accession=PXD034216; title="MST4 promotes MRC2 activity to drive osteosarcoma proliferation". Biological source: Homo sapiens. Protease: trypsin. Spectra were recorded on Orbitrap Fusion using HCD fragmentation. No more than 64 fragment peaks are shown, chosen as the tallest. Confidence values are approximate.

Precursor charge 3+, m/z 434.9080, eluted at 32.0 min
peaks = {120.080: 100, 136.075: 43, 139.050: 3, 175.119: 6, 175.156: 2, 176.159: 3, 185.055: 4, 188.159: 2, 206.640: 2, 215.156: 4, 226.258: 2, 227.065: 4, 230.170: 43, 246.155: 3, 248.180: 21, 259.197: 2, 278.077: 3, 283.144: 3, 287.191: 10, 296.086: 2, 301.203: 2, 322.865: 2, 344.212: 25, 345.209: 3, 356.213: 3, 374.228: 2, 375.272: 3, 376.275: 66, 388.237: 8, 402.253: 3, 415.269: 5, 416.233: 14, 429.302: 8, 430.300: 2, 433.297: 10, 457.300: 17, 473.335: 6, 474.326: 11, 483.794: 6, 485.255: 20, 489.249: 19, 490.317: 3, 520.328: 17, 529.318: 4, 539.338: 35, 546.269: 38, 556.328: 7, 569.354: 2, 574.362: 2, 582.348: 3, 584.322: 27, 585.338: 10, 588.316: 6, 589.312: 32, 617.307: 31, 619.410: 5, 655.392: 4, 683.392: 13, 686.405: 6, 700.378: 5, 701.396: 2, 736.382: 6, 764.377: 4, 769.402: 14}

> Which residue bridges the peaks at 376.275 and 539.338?
gap=163.063; residue=tyrosine (Y); residue mass=163.063

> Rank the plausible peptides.
[+229.1629]-GSN[+0.9840]GAFYK[+229.1629]
Conf.: 0.99

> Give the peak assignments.
| m/z | ion |
|---|---|
| 120.080 | immonium F |
| 136.075 | immonium Y |
| 230.170 | tag ion |
| 259.197 | a1 |
| 287.191 | b1 |
| 356.213 | b2-H2O |
| 376.275 | y1 |
| 489.249 | b3 |
| 539.338 | y2 |
| 546.269 | b4 |
| 589.312 | a5 |
| 617.307 | b5 |
| 686.405 | y3 |
| 736.382 | a6 |
| 764.377 | b6 |

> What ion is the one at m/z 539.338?
You are looking at y2 at m/z 539.338, which corresponds to the last 2 residues (YK), charge 1+.

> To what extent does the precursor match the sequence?
From the calculated m/z, 434.9080, an error of 0.0 ppm follows.

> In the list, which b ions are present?
b1, b3, b4, b5 and b6.